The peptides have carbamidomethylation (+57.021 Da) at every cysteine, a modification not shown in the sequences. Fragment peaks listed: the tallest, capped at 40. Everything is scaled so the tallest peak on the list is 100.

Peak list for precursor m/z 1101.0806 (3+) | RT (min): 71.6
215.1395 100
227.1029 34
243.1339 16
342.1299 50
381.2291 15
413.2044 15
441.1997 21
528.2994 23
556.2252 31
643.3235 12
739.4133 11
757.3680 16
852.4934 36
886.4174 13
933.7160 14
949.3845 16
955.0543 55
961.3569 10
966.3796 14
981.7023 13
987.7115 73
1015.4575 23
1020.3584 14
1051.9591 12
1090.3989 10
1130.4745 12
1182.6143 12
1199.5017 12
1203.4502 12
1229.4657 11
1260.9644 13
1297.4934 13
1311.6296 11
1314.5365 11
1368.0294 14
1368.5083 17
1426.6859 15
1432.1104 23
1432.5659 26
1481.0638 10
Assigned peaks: 381.2291: y3, 528.2994: y4, 643.3235: y5, 757.3680: y6, 886.4174: y7, 1015.4575: y8, 1130.4745: y9, 1297.4934: y10, 243.1339: b2, 1203.4502: b10, 1199.5017: y10-H3PO4, 1314.5365: y11-H3PO4, 1260.9644: y20-H3PO4++, 1368.0294: y22-H3PO4++, 1481.0638: y24-H3PO4++, 215.1395: a2, 342.1299: int PED, 441.1997: int PEDV, 556.2252: int PEDVD
Proposed sequence: EIPEDVDM[+15.9949]EEEK[+4.0251]ES[+79.9663]EDS[+79.9663]DEENDFTEK[+4.0251]
ID confidence: 99%
Mods: oxidation on M8, a SILAC label on K12, phosphorylation on S14, phosphorylation on S17 and a SILAC label on K26; Chemical formula: C126H183[2H]8N29O68P2S; Calculated monoisotopic mass: 3300.2077 Da; Precursor mass error: +3.7 ppm; Intensity explained: 49%; Backbone bonds with an ion: 10 of 25; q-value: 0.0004; Protein match: WD repeat-containing protein 75 (WDR75, Q8IWA0); Residues: 766-791; Protein's organism: Homo sapiens; Stretches of unproven order: E1-I2, P3-E10, E11-D16, T24-K26

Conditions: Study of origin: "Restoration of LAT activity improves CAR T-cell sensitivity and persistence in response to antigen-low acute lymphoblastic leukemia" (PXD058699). Biological source: Homo sapiens. Recorded for this sample: strain: Jurkat (CD22BBz CAR clone) co-incubated with NALM6; material: cells; time: 15 min co-incubation; extract: phosphopeptides (TiO2 and Fe-NTA enrichment); fraction: high pH fraction 6. Protease for the digest: trypsin. Which instrument and fragmentation? Q Exactive HF-X and HCD.